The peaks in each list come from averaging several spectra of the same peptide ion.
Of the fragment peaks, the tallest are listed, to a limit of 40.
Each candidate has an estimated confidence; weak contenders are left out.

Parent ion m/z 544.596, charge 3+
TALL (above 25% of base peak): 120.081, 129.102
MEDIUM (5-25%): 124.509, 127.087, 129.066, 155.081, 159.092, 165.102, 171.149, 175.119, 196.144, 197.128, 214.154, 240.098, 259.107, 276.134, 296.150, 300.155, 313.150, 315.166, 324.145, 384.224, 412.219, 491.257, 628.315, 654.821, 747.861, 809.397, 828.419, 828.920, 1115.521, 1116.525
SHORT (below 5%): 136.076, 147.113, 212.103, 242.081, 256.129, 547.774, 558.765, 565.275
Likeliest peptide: HWVDREPFTGTMR (confidence 99%)
Modified residues: none; Chemical formula: C72H106N22O20S; Share of listed intensity explained: 41%; Cleavages seen: 6 of 12; Source protein: tRNA-specific 2-thiouridylase MnmA (mnmA, P25745); Protein's organism: Escherichia coli; Residues the ladder does not order: V3-D4, R5-E6, P7-F8, T9-M12
Peak annotations: 120.081: immonium F, 747.861: y12(2+), 296.150: a2, 175.119: y1, 654.821: y11(2+), 324.145: b2, 159.092: immonium W, 809.397: y7, 565.275: y5, 547.774: y9(2+)

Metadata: Source species: Escherichia coli. MS2 fragmentation method: HCD.